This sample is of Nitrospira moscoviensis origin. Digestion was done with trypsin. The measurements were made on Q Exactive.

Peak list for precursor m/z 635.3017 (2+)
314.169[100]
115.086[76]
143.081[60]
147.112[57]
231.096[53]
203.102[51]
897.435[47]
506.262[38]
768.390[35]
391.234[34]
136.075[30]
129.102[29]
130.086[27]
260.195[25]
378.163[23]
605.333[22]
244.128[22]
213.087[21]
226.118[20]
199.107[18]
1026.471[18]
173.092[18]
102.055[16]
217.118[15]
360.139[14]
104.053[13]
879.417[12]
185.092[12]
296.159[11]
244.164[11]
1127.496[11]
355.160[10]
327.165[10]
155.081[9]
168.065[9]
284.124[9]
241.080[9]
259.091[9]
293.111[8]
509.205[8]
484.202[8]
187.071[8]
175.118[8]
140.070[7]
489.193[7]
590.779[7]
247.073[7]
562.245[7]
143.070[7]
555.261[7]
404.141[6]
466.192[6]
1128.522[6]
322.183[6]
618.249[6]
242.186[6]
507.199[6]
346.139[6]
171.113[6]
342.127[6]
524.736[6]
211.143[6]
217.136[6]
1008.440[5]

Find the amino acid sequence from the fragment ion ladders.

For the precursor at m/z 635.3017 in charge state 2+, the neutral mass is 1268.589 Da.

y-ion series, C-terminus onward, starting at 19.018 (water plus a proton):
y1 147.112: +128.094 = K
y2 260.195: +113.083 = L/I
y3 391.234: +131.039 = M
y4 506.262: +115.028 = D
y5 605.333: +99.071 = V
y6 768.390: +163.057 = Y
y7 897.435: +129.045 = E
y8 1026.471: +129.036 = E
Interval from the last y ion to the full peptide (MH+): 243.13 = a gap, perhaps D + K, or R + S

For the b series, read from the N-terminus and start from a proton (1.007):
b2 143.081: +142.074 = a mass that would fit A + A
b3 244.128: +101.047 = T

That gives [gap 142.074]TEEYVDMLK; these steps do not settle the rest. Leu and Ile weigh the same, so both are written L.

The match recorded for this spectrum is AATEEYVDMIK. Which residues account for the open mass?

The gap of 142.074 is AA, calculated 142.074.
Its calculated mass is 1268.596 Da, and the precursor gives 1268.589.

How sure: confident, 99%
Peaks accounted for:
immonium E 102.055
immonium M 104.053
a2 115.086
y1-18 129.102
y1-17 130.086
immonium Y 136.075
b2 143.081
y1 147.112
AT-18 internal 155.081
AT internal 173.092
TE-28 internal 203.102
TE-18 internal 213.087
b3-18 226.118
TE internal 231.096
EE-18 internal 241.080
y2-18 242.186
b3 244.128
DM internal 247.073
EE internal 259.091
y2 260.195
EY internal 293.111
TEE-18 internal 342.127
VDM internal 346.139
b4-18 355.160
TEE internal 360.139
YVD internal 378.163
y3 391.234
b5-18 484.202
y4 506.262
YVDM internal 509.205
y9-18^2 555.261
y10-18^2 590.779
y5 605.333
y6 768.390
y7-18 879.417
y7 897.435
y8 1026.471